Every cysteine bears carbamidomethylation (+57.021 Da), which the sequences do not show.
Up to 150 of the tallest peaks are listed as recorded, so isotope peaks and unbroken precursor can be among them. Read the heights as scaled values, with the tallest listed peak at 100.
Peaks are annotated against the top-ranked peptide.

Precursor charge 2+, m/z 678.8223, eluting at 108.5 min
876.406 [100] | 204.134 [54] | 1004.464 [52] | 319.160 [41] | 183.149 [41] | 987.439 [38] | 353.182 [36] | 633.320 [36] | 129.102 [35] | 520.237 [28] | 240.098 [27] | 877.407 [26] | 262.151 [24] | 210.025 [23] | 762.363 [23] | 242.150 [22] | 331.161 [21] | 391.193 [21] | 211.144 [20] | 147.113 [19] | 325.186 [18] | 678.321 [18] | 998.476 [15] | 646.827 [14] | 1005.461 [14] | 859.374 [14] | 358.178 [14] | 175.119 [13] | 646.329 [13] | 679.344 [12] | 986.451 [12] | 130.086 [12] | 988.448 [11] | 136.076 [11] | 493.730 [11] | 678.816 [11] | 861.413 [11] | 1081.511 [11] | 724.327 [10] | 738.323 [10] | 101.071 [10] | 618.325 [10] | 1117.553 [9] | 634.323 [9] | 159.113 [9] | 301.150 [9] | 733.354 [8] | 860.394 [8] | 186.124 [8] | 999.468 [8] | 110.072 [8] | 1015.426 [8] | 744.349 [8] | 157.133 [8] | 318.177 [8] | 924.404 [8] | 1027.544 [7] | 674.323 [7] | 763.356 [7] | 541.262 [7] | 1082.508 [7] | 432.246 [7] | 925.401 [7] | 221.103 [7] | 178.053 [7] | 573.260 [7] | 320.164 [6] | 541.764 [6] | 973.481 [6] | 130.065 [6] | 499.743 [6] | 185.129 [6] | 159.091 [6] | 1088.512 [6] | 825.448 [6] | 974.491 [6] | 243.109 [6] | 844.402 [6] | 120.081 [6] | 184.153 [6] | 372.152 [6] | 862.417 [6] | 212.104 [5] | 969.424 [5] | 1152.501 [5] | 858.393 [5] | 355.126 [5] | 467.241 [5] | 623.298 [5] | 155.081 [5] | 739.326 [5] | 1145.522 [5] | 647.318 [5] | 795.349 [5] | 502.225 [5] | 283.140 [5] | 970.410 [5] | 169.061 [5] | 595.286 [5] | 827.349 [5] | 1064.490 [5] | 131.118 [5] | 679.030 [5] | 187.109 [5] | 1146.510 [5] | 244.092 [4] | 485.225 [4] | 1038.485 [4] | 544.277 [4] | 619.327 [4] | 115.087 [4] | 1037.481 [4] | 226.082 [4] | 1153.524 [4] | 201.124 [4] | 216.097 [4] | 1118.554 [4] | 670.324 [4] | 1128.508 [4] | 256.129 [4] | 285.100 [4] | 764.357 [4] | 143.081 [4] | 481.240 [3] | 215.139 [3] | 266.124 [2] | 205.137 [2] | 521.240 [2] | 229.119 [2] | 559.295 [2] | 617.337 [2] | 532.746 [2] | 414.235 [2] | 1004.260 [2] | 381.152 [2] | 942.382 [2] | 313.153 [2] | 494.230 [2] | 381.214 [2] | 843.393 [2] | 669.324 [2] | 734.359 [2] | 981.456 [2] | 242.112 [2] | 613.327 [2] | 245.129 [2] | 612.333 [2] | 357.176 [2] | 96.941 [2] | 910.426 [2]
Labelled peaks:
| m/z | ion |
|---|---|
| 175.119 | y1 +R |
| 262.151 | y2 +S |
| 391.193 | y3 +E |
| 520.237 | y4 +E |
| 633.320 | y5 +L |
| 762.363 | y6 +E |
| 876.406 | y7 +N |
| 1004.464 | y8 +Q |
| 1117.553 | y9 +L |
| 169.061 | b2 +AN[Ammonia-loss] |
| 240.098 | b3 +A |
| 353.182 | b4 +L |
| 481.240 | b5 +Q |
| 595.286 | b6 +N |
| 724.327 | b7 +E |
| 502.225 | y4-H2O |
| 744.349 | y6-H2O |
| 858.393 | y7-H2O |
| 859.374 | y7-NH3 |
| 986.451 | y8-H2O |
| 987.439 | y8-NH3 |
| 493.730 | y8-H2O++ |
| 212.104 | a3 |
| 325.186 | a4 |
| 357.176 | int NEL |
| 372.152 | int QNE |
| 101.071 | Q immonium |
| 494.230 | y8-H2O++ M+1 |
| 521.240 | y4 M+1 |
| 634.323 | y5 M+1 |
| 877.407 | y7 M+1 |
| 988.448 | y8-NH3 M+1 |
| 1005.461 | y8 M+1 |
| 1118.554 | y9 M+1 |
Best hit: AN[Ammonia-loss]ALQNELEESR (0.70)
Neutral mass: 1355.630 Da

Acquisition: The material is from Drosophila melanogaster. The sample: material: whole larvae lysate; extract: anti-Myc immunoprecipitation. Proteolysis: trypsin. Mass spectrometer used: Q Exactive.